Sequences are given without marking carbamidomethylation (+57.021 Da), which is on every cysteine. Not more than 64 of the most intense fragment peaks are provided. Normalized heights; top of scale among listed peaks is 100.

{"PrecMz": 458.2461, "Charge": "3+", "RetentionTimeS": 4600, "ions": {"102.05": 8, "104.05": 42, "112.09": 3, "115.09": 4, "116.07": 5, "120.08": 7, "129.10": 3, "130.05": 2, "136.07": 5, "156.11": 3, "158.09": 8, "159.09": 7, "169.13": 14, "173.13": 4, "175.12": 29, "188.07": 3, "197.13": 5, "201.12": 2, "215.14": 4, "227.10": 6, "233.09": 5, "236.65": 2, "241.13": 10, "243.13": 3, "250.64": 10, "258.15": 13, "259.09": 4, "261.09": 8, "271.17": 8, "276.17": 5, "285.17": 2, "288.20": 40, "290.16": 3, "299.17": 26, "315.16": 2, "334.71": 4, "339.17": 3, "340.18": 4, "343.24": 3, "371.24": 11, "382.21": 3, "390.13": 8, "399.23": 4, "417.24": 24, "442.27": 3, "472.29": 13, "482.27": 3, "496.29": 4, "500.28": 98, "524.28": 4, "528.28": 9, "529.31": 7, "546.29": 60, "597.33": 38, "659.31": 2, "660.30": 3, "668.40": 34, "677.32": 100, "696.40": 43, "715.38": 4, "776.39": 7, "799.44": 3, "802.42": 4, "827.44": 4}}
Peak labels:
175.12 → y1 +R
288.20 → y2 +L
417.24 → y3 +E
546.29 → y4 +E
677.32 → y5 +M
339.17 → y5^2
776.39 → y6 +V
258.15 → b2 +TR
371.24 → b3 +L
500.28 → b4 +E
250.64 → b4^2
597.33 → b5 +P
299.17 → b5^2
696.40 → b6 +V
827.44 → b7 +M
158.09 → y1-17
271.17 → y2-17
399.23 → y3-18
528.28 → y4-18
659.31 → y5-18
660.30 → y5-17
241.13 → b2-17
482.27 → b4-18
290.16 → b5-18^2
343.24 → a3
472.29 → a4
668.40 → a6
799.44 → a7
169.13 → int PV-28
197.13 → int PV
215.14 → int LE-28
227.10 → int EP
233.09 → int ME-28
243.13 → int LE
259.09 → int EE
261.09 → int ME
340.18 → int LEP
390.13 → int MEE
496.29 → int RLEP
102.05 → imm(E)
104.05 → imm(M)
112.09 → imm(R-17)
Proposed peptide: TRLEPVMEELR
Match probability: 0.99
Molecular formula: C58H101N17O19S; Precursor error: -1.1 ppm; Bond coverage: 9 of 10; Precursor neutral mass: 1371.716 Da

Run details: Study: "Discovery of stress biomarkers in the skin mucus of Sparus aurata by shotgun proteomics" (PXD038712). Sample: Sparus aurata. The sample: material: skin mucus; treatment: hypoxia. Enzyme: trypsin. Data were collected on Q Exactive.